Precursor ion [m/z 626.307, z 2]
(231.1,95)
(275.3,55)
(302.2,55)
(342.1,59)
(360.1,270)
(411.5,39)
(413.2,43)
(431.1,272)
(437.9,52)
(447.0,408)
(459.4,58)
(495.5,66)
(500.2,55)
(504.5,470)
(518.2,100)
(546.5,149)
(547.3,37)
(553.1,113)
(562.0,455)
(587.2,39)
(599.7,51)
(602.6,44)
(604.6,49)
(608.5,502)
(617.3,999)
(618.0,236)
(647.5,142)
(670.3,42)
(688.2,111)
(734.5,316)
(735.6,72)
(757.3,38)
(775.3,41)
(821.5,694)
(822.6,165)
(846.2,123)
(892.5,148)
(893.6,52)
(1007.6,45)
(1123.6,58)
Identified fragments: y2 = 275.3, y4 = 459.4, y5 = 546.5, y6 = 647.5, y7 = 734.5, y8 = 821.5, y8^2+ = 411.5, y9 = 892.5, y9^2+ = 447.0, y10 = 1007.6, y10^2+ = 504.5, y11^2+ = 562.0, b3 = 360.1, b4 = 431.1, b5 = 518.2, y9-H2O^2+ = 437.9, y10-H2O^2+ = 495.5, b3-H2O = 342.1, b4-H2O = 413.2, b5-H2O = 500.2, b6-H2O = 587.2, b7-H2O = 688.2, b8-H2O = 775.3, y11-H2O^2+ or b11^2+ = 553.1, precursor-H2O^2+ = 617.3, y5 M+1 = 547.3, y7 M+1 = 735.6, y8 M+1 = 822.6, y9 M+1 = 893.6
Top candidate: (ac)-SDDASSTSALKK (0.99)
Elemental formula: C50H86N14O23; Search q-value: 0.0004; Observed mass: 1250.599 Da; Residues the ladder does not order: A9-L10

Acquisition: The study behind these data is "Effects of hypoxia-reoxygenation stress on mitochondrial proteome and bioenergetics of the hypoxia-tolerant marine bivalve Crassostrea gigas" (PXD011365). The sample was obtained from Magallana gigas. Recorded for this sample: material: gill mitochondria. Digestion: trypsin. Fragmentation: CID. Fragment m/z values are accurate only to about 0.5.